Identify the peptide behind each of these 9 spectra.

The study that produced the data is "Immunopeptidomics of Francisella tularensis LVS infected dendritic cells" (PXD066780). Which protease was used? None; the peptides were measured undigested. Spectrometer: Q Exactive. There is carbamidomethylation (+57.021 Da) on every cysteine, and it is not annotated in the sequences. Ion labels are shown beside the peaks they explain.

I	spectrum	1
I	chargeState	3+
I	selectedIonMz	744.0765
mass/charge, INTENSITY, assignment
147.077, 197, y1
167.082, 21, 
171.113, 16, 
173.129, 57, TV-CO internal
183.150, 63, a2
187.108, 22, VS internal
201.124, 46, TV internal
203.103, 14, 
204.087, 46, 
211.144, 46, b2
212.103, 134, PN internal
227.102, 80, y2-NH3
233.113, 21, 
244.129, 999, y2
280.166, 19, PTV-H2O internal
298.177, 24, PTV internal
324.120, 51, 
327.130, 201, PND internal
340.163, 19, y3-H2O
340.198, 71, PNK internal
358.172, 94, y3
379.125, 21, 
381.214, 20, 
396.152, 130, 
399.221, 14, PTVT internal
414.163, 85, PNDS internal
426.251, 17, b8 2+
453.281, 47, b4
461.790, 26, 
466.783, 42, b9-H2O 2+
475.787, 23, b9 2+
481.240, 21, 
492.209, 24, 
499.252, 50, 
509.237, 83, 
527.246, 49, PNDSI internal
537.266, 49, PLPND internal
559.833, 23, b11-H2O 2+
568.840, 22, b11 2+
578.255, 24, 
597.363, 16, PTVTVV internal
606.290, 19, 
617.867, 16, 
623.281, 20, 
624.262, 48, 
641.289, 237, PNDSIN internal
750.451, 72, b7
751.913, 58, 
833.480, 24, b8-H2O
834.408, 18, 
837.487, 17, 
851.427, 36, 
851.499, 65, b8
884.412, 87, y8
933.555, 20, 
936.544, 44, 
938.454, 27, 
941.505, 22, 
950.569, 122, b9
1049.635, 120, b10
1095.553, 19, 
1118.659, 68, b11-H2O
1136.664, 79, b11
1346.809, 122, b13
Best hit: LPNKPTVTVVSPLPNDSINPQ (confidence 0.99)
Error: +3.2 ppm
Cleavages seen: 11 of 20
Precursor neutral mass: 2229.208 Da
Stretches of unproven order: L1-P2, N3-K4, P5-V7, P12-L13, P14-I18

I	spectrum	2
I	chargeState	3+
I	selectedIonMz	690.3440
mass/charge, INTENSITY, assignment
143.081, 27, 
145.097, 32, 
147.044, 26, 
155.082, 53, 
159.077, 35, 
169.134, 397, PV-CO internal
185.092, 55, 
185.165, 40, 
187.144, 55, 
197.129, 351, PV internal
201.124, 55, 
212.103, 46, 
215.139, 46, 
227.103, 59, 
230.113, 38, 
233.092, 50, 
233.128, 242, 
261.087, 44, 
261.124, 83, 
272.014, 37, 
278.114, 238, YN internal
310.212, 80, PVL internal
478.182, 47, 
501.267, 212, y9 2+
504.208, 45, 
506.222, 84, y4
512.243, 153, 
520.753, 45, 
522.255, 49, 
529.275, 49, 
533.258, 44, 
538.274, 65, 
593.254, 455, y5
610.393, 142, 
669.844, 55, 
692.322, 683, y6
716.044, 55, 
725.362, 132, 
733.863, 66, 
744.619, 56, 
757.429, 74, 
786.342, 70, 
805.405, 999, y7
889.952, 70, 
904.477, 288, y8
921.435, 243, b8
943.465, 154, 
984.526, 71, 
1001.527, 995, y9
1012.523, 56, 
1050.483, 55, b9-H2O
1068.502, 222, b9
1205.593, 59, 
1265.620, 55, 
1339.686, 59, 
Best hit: IKETDYNGFPVLVSRDSE (confidence 0.90)
Error: -0.5 ppm
Cleavages seen: 7 of 17
Precursor neutral mass: 2068.010 Da
Stretches of unproven order: I1-G8, R15-E18

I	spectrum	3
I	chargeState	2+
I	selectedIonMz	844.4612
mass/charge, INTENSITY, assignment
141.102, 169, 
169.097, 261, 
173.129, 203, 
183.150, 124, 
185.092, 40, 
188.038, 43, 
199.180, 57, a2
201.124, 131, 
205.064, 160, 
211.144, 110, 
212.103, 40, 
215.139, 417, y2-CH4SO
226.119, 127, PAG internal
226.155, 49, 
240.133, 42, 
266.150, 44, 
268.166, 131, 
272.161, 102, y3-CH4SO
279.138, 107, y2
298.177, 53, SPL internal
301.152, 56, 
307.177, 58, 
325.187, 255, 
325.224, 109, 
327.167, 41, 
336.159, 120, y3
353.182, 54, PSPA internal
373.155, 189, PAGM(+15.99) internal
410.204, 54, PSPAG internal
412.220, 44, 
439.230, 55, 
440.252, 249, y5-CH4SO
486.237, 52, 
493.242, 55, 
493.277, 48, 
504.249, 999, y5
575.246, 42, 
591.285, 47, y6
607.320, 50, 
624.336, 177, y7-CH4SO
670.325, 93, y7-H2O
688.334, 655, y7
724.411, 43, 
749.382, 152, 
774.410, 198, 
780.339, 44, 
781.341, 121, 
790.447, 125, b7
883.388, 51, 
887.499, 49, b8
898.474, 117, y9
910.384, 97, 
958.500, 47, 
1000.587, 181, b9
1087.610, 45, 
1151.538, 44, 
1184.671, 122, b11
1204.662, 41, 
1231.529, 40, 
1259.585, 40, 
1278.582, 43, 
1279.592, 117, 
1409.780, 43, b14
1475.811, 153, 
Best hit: LLKNFSSPLPSPAGM(+15.99)L (confidence 0.90)
Error: +3.8 ppm
Cleavages seen: 7 of 15
Precursor neutral mass: 1686.908 Da
Stretches of unproven order: L1-S7, P12-A13, M15-L16

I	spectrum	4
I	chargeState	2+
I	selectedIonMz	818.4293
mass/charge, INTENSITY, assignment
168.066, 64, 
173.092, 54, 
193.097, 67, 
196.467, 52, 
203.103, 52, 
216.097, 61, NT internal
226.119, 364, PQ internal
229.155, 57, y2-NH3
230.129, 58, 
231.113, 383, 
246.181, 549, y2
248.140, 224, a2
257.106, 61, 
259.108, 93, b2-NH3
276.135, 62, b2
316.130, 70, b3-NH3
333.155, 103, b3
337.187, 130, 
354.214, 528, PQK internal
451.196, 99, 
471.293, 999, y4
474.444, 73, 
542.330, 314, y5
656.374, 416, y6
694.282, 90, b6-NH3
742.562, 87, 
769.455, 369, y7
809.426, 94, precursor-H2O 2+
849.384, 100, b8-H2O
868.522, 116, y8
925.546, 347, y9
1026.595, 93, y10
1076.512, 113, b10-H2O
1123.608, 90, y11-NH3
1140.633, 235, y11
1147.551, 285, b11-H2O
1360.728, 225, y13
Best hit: QFGYNTGVINAPQKV (confidence 0.99)
Error: +1.5 ppm
Cleavages seen: 11 of 14
Precursor neutral mass: 1634.844 Da
Stretches of unproven order: Q1-F2, P12-Q13, K14-V15

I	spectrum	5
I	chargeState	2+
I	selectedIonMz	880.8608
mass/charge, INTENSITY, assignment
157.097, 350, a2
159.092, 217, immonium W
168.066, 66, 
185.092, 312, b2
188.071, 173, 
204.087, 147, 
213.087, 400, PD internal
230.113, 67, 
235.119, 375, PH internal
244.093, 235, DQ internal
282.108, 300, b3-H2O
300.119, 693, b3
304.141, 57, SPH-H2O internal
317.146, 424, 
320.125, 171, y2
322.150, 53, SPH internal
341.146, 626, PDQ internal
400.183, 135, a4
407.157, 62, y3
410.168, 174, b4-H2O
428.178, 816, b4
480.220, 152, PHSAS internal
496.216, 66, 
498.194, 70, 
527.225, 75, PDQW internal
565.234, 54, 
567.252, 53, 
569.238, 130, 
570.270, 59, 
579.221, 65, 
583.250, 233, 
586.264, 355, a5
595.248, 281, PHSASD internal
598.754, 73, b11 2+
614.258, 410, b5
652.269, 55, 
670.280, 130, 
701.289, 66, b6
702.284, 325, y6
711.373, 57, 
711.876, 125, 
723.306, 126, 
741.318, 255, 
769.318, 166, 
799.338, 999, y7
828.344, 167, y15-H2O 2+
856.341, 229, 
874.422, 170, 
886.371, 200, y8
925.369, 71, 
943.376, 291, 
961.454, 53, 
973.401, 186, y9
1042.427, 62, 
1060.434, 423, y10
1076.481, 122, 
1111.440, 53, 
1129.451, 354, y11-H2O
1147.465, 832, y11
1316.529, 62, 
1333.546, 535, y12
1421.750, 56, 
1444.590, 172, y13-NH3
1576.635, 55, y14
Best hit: SPDQWSSSSPHSASDW (confidence 0.99)
Error: -0.2 ppm
Cleavages seen: 12 of 15
Precursor neutral mass: 1759.707 Da
Stretches of unproven order: S1-P2, S12-A13, D15-W16

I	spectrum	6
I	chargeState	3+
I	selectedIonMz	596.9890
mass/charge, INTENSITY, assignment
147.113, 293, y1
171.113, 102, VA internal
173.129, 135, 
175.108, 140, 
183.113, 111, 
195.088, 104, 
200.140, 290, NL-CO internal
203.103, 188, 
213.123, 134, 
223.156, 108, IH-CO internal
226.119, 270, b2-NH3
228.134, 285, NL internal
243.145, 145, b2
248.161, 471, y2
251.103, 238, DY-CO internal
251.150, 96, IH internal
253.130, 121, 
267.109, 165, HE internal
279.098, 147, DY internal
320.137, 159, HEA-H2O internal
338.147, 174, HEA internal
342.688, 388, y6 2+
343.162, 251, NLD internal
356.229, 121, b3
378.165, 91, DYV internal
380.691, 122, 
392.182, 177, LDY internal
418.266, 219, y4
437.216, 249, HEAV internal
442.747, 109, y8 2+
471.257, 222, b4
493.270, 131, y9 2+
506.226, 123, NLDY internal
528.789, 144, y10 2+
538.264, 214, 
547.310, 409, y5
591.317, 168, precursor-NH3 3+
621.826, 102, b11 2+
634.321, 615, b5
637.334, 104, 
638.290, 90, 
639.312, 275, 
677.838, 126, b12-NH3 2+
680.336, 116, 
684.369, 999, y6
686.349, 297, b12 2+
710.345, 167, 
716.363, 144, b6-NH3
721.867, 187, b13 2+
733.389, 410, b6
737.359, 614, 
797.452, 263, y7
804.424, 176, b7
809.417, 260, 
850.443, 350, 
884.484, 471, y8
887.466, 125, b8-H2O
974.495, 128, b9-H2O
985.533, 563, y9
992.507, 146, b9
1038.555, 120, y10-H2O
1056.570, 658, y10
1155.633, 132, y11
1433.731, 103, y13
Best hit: KNLDYVATSIHEAVTK (confidence 0.99)
Error: +1.9 ppm
Cleavages seen: 14 of 15
Precursor neutral mass: 1787.945 Da
Stretches of unproven order: K1-N2

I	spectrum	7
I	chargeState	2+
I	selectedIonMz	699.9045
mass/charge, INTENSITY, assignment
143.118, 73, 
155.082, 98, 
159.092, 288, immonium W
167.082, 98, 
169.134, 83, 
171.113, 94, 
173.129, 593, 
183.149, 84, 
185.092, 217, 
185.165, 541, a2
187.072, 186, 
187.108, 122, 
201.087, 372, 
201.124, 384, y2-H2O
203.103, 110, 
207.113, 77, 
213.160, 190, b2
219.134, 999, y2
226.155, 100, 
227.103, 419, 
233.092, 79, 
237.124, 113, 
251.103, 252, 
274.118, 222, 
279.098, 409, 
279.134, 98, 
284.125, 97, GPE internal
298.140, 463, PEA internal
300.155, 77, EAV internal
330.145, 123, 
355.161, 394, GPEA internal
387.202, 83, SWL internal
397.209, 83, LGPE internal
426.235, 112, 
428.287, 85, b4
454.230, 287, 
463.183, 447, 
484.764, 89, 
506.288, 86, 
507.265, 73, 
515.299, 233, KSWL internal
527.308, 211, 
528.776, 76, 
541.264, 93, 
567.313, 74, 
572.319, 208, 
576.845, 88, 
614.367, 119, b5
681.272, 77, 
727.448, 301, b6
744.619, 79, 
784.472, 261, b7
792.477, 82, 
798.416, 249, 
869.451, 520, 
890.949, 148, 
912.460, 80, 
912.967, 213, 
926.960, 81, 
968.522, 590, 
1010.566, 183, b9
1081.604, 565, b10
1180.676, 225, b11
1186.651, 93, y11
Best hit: IVKSWLGPEAVSL (confidence 0.99)
Error: +1.9 ppm
Cleavages seen: 8 of 12
Precursor neutral mass: 1397.794 Da
Stretches of unproven order: I1-V2, K3-S4, P8-E9, S12-L13

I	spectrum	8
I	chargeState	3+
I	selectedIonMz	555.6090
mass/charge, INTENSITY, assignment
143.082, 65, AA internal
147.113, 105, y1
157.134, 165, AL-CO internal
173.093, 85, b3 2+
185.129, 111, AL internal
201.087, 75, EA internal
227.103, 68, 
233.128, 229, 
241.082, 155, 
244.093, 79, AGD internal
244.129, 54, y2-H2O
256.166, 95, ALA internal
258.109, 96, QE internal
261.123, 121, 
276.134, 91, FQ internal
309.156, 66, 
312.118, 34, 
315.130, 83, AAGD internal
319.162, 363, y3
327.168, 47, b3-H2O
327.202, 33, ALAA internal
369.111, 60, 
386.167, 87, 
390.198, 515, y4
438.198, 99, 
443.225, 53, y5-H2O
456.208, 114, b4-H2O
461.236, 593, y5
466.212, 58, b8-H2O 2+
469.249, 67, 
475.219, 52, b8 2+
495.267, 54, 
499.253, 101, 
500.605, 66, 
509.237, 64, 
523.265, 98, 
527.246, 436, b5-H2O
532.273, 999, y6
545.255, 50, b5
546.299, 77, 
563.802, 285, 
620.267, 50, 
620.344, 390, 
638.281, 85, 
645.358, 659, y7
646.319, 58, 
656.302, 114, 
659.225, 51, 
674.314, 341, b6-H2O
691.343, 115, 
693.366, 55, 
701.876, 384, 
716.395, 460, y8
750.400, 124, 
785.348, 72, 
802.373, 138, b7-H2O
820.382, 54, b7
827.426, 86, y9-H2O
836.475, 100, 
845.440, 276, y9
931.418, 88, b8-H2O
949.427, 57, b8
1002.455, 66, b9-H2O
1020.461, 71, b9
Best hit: ESKEAFQEALAAAGDK (confidence 0.99)
Error: -0.1 ppm
Cleavages seen: 10 of 15
Precursor neutral mass: 1663.805 Da
Stretches of unproven order: E1-K3, E4-A5, F6-Q7, G14-D15

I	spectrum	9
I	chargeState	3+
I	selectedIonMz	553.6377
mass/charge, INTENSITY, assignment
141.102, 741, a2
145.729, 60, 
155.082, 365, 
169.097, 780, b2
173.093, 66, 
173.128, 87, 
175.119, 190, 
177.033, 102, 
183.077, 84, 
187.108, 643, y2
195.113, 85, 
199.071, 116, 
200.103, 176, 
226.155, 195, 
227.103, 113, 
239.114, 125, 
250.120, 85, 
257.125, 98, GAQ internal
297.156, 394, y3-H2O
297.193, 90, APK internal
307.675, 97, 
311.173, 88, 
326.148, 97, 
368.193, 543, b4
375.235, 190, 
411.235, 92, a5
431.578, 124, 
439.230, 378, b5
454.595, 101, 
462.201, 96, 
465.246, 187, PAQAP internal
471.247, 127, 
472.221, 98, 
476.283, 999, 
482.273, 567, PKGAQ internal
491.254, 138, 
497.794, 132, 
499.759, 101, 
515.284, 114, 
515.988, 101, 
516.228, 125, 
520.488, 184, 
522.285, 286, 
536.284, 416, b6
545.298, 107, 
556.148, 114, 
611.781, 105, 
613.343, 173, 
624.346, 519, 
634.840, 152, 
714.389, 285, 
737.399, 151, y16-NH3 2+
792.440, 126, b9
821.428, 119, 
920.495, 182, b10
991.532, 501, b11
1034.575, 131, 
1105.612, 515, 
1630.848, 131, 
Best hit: APAQAPKGAQAPKGAQAP (confidence 0.90)
Error: +0.8 ppm
Cleavages seen: 8 of 17
Precursor neutral mass: 1657.891 Da
Stretches of unproven order: A1-P2, A3-Q4, K7-A9, P12-Q16, A17-P18